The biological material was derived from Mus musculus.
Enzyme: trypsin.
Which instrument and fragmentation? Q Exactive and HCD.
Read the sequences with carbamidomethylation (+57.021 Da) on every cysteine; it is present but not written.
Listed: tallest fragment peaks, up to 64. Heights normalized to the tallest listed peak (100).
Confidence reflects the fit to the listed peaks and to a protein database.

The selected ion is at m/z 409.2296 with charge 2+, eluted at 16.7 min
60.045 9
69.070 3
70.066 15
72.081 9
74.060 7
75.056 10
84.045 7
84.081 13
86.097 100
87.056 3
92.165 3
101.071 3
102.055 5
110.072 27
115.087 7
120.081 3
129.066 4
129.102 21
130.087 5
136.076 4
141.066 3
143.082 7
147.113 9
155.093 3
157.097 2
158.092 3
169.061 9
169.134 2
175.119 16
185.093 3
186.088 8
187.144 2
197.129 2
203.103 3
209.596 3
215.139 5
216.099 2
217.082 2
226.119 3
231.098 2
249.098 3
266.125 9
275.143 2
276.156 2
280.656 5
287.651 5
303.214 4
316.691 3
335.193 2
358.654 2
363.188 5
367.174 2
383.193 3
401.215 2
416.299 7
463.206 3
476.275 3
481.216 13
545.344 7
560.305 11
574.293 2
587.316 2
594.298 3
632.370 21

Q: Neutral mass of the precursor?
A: Neutral mass: 816.445 Da; formula: (m/z − 1.00728) × 2.

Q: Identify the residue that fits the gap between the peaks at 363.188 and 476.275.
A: A gap of 113.087 fits leucine or isoleucine (L/I), residue mass 113.084.

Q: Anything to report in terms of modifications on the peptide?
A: Negative.

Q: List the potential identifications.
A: GQGVLSEK (very strong)

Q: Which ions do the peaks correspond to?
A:
imm(S): 60.045
imm(V): 72.081
imm(E-H2O): 84.045
imm(K-NH3): 84.081
imm(L/I): 86.097
imm(Q): 101.071
imm(E): 102.055
y1-H2O: 129.102
y1-NH3: 130.087
y1: 147.113
a2: 158.092
b2-NH3: 169.061
b2: 186.088
y2: 276.156
y3: 363.188
y4: 476.275

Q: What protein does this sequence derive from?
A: Receptor expression-enhancing protein 2 (Reep2, Q8VCD6), residues 140 to 147.

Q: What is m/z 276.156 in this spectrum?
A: The peak at m/z 276.156 is y2: the last 2 residues (EK), charge 1+.

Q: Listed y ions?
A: y1, y2, y3 and y4.